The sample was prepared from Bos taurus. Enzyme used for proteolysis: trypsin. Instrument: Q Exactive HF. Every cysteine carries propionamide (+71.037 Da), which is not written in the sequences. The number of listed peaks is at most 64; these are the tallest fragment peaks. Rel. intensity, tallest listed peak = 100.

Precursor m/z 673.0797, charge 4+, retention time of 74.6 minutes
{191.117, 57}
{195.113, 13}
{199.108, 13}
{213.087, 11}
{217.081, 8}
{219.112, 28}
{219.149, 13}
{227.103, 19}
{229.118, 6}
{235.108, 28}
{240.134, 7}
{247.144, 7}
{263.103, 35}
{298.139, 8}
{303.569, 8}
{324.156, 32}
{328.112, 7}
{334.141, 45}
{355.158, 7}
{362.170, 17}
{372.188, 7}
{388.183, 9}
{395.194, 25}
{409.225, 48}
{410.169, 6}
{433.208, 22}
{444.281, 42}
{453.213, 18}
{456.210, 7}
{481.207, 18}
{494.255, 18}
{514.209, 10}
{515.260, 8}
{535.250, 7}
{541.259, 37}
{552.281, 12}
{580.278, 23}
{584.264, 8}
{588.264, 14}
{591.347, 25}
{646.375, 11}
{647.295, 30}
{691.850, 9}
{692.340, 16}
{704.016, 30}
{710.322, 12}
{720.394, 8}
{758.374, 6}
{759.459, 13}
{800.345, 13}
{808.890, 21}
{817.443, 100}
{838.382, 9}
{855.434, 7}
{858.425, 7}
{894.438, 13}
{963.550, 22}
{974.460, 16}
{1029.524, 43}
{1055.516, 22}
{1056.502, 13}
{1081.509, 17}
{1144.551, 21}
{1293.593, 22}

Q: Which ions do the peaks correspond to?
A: 444.281 y4; 591.347 y5; 720.394 y6; 817.443 y7; 409.225 y7^2; 1029.524 y9; 515.260 y9^2; 1144.551 y10; 808.890 y14^2; 858.425 y15^2; 1055.516 y19^2; 704.016 y19^3; 219.112 b2; 334.141 b3; 481.207 b4; 580.278 b5; 974.460 b9; 691.850 y12-18^2; 692.340 y12-17^2; 191.117 a2; 453.213 a4; 552.281 a5; 195.113 internal PP; 199.108 internal PT; 213.087 internal DP; 217.081 internal SE; 219.149 internal FV-28; 227.103 internal PE; 235.108 internal FD-28; 247.144 internal FV; 263.103 internal FD; 298.139 internal PEA; 324.156 internal PPE; 328.112 internal DPD; 362.170 internal DFV; 372.188 internal QKD; 395.194 internal PPEA; 410.169 internal FDF; 456.210 internal KDPD

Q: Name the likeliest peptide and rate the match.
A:
- AFDFVPPEAVSEQKDPDPEFPTVK, probability 0.99

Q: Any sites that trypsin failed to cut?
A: Count: 1. Location: after K14.

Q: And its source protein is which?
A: PGM2 protein (PGM2, A6QQ11), residues 284 to 307.

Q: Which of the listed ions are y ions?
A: y4, y5, y6, y7, y9, y10, y14, y15 and y19.

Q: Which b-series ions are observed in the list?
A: b2, b3, b4, b5 and b9.